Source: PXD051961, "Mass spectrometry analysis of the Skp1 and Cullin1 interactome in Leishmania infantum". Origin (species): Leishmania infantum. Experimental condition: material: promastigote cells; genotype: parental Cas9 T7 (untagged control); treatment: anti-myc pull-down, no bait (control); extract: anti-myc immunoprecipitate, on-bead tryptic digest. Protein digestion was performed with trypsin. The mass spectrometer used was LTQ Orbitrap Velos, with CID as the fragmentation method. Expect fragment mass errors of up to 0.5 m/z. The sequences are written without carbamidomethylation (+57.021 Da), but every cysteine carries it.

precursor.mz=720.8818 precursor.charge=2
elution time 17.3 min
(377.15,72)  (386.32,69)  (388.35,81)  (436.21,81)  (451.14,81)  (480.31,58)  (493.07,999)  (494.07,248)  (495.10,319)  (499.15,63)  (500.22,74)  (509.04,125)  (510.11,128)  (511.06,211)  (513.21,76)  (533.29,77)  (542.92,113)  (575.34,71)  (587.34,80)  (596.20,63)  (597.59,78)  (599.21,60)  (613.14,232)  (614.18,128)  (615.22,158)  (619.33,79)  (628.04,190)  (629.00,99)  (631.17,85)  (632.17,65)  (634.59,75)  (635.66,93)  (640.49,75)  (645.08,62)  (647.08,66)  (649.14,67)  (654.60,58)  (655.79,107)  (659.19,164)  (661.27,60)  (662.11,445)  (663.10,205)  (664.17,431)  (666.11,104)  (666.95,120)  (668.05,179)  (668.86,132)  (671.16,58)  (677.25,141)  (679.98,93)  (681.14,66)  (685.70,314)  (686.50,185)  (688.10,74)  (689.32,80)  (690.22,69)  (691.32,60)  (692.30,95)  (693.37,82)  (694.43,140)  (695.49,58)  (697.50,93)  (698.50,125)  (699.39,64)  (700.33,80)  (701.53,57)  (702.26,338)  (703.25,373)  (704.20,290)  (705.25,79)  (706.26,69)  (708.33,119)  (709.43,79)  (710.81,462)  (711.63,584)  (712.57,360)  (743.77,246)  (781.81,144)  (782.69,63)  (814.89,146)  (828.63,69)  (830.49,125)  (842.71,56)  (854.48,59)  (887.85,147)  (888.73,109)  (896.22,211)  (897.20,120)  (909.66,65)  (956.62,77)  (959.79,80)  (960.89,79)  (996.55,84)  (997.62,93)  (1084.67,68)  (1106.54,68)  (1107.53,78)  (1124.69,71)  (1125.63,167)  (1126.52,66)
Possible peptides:
#1 LDQQQLQQAAAAR - almost certain, 99%
Modified residues: none
Calculated monoisotopic mass: 1439.7481 Da
Mass error: +0.7 ppm
Share of listed intensity explained: 15%
Precursor neutral mass: 1439.749 Da
Stretches of unproven order: D2-Q3, L6-Q7, Q8-A9, A11-R13
Matched peaks:
388.35  y4
542.92  y10 2+
587.34  y6
596.20  b5-NH3
613.14  b5
664.17  y12 2+
708.33  b6-H2O
711.63  precursor-H2O 2+
854.48  b7
956.62  y9
1084.67  y10
1106.54  b10-H2O
1107.53  b10-NH3
1124.69  b10